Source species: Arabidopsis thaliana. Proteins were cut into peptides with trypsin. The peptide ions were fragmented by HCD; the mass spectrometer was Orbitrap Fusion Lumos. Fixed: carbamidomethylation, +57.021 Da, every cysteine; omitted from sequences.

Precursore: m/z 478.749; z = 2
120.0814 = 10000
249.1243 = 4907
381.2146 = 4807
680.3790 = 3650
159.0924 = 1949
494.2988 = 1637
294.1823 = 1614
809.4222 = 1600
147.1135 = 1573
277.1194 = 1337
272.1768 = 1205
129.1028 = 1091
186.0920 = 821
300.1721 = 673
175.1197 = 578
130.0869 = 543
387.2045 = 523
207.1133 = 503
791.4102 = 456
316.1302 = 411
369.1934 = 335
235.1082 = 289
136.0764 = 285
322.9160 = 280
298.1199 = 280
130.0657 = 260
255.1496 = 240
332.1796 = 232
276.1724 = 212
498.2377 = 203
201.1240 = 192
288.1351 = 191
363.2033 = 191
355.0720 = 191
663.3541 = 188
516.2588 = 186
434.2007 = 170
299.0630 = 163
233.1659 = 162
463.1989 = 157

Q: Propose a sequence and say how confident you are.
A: FEWISFK
ID confidence: 99%
Also possible: none

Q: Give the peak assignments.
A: 120.0814 = immonium F | 129.1028 = y1-H2O | 130.0869 = y1-NH3 | 147.1135 = y1 | 159.0924 = immonium W | 201.1240 = internal IS | 207.1133 = internal SF-CO | 235.1082 = internal SF | 249.1243 = a2 | 272.1768 = internal WI-CO | 276.1724 = y2-H2O | 277.1194 = b2 | 288.1351 = internal EW-CO | 294.1823 = y2 | 298.1199 = internal EW-H2O | 300.1721 = internal WI | 316.1302 = internal EW | 332.1796 = y5-NH3^2 | 363.2033 = y3-H2O | 369.1934 = internal WIS-H2O | 381.2146 = y3 | 387.2045 = internal WIS | 463.1989 = b3 | 494.2988 = y4 | 663.3541 = y5-NH3 | 680.3790 = y5 | 791.4102 = y6-H2O | 809.4222 = y6